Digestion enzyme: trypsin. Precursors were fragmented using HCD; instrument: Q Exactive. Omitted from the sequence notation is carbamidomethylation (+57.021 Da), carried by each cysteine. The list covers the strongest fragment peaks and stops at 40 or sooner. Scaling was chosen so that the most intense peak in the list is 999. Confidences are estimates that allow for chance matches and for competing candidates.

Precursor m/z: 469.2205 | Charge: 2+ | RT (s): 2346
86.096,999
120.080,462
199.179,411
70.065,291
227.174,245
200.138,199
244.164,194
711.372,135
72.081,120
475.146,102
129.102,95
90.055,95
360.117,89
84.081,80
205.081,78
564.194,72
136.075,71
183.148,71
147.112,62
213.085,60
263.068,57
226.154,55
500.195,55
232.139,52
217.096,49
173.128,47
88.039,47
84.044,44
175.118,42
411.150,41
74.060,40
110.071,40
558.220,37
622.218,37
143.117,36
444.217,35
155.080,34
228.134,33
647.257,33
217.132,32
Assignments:
immonium P	70.065
immonium L/I	86.096
immonium D	88.039
y1	90.055
immonium F	120.080
a2	199.179
y2	205.081
PD internal	213.085
b2	227.174
DM[+15.9949] internal	263.068
PDM[+15.9949]D internal	475.146
y5-64	500.195
y5	564.194
Proposed sequence: LLFPDM[+15.9949]DA (prob. 45%); alternatively something else (prob. 55%)
Neutral mass: 936.426 Da